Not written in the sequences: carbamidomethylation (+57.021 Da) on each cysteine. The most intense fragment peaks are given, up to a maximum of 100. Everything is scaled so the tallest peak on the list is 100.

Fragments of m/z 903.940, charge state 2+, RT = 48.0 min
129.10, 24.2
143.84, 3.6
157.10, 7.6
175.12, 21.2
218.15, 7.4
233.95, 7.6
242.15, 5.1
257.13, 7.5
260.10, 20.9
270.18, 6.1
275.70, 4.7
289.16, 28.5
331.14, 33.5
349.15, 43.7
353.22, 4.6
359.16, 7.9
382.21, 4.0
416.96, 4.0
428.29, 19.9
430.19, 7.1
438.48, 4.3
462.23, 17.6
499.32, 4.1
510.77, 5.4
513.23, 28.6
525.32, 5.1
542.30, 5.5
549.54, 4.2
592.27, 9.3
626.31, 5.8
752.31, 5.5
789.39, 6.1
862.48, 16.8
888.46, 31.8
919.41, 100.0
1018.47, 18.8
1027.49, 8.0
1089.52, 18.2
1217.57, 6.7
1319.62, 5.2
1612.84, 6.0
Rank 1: [+43.0058]-FSALQQAVPTESTDNR
Conf.: 90%
Other possibilities: none
Modified residues: carbamylation on the N-terminus
Calculated monoisotopic mass: 1805.8544 Da
Explained intensity: 63%
Backbone bonds with an ion: 9 of 15
Residues the ladder does not order: F1-A3, P9-E11, S12-D14
Annotated peaks: [(175.12, "y1 +R"), (289.16, "y2 +N"), (592.27, "y5 +STD"), (919.41, "y8 +PTE"), (1018.47, "y9 +V"), (1089.52, "y10 +A"), (1217.57, "y11 +Q"), (349.15, "b3 +[+43.0058]-FSA"), (462.23, "b4 +L"), (789.39, "b7 +QQA"), (888.46, "b8 +V"), (260.10, "b2-H2O"), (331.14, "b3-H2O"), (242.15, "internal-LQ"), (257.13, "internal-QQ")]

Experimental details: In terms of species, the sample is from Homo sapiens. Sample conditions: material: lung tissue; clinical group: lung squamous cell carcinoma tumor; method: label-free LC-MS/MS, Q Exactive, basic reversed-phase fractionation; fraction: bRPLC fraction 03. Digested with trypsin. Tandem mass spectra were obtained by HCD.